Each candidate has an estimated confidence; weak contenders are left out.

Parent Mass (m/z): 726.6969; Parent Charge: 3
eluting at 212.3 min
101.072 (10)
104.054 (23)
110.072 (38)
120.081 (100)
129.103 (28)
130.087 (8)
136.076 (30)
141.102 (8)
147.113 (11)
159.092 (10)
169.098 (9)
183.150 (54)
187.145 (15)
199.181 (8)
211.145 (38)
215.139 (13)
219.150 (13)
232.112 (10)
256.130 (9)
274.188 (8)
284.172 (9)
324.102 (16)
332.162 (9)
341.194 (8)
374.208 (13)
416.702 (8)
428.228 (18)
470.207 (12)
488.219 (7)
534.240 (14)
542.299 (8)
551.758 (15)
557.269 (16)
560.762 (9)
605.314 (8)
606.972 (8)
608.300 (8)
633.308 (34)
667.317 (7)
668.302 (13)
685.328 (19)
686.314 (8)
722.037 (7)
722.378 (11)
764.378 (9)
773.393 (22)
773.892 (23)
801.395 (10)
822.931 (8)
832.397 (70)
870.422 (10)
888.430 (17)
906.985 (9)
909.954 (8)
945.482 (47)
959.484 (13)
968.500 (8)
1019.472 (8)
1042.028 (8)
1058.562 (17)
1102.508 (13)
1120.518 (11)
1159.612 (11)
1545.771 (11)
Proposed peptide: PLYC[Carbamidomethyl]VPASMTLLFQESGHK
Chance of being right: 99%
Formula: C98H152N24O28S2
Mass error: +1.8 ppm
Explained intensity: 81%
Species: Homo sapiens
Order not fixed by the main ion series: P1-L2, P6-A7
Peaks accounted for: imm(Q) 101.07 | imm(M) 104.05 | imm(H) 110.07 | imm(F) 120.08 | y1-H2O+ 129.10 | y1-NH3+ 130.09 | imm(Y) 136.08 | int. PA-CO 141.10 | y1+ 147.11 | int. PA 169.10 | a2+ 183.15 | int. TL-CO 187.15 | b2+ 211.15 | int. TL 215.14 | int. PAS 256.13 | y2+ 284.17 | int. YC[Carbamidomethyl] 324.10 | y3+ 341.19 | b3+ 374.21 | y7++ 416.70 | y4+ 428.23 | int. PASMT 488.22 | b4+ 534.24 | y5+ 557.27 | a5+ 605.31 | b5+ 633.31 | y6-H2O+ 667.32 | y6-NH3+ 668.30 | y6+ 685.33 | y14++ 773.39 | y14++ isotope 773.89 | b7+ 801.40 | y15++ 822.93 | y7+ 832.40 | b8-H2O+ 870.42 | b8+ 888.43 | y8+ 945.48 | b9+ 1019.47 | y9+ 1058.56 | b10-H2O+ 1102.51 | b10+ 1120.52 | y10+ 1159.61 | y14+ 1545.77

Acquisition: The sample was taken from Homo sapiens. Recorded for this sample: material: cells; extract: HLA class I bound peptides (immunoprecipitation); fraction: SCX fraction 3. Fragmented using HCD.